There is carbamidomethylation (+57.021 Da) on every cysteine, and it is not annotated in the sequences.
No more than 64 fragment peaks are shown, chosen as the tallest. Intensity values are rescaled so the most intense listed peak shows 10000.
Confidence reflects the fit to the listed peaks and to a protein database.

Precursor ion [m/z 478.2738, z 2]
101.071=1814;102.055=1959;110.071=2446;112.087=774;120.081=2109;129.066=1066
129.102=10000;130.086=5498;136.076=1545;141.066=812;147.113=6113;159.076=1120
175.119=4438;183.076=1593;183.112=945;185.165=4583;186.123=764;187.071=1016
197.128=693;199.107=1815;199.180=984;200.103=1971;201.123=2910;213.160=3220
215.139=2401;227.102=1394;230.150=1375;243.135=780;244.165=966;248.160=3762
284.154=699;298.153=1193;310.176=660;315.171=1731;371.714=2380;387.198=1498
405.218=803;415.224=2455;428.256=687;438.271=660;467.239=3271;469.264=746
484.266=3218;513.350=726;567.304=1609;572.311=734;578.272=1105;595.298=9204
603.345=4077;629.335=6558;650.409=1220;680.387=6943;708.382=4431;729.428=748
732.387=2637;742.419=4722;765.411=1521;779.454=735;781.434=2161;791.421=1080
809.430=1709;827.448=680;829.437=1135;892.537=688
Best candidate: RFYQLTK, probability 0.98
Modified residues: none; Elemental formula: C45H70N12O11; Precursor error: +4.5 ppm; Share of listed intensity explained: 46%; Bonds covered: 4 of 6; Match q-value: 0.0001; Precursor neutral mass: 954.533 Da
Peak identities:
101.071 → imm. Q
112.087 → imm. R-NH3
120.081 → imm. F
129.102 → y1-H2O+
130.086 → y1-NH3+
136.076 → imm. Y
147.113 → y1+
230.150 → y2-H2O+
248.160 → y2+
298.153 → b4++
405.218 → b6++
467.239 → b3+
469.264 → parent-H2O++
567.304 → a4+
578.272 → b4-NH3+
595.298 → b4+
680.387 → a5+
708.382 → b5+
781.434 → a6+
791.421 → b6-H2O+
809.430 → b6+

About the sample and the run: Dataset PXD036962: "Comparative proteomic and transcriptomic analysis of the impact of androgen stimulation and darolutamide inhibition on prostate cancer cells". Derived from Homo sapiens. Sample details: strain: VCaP; material: prostate cancer cell line. enzyme=trypsin. Precursors were fragmented using HCD; instrument: Q Exactive Plus.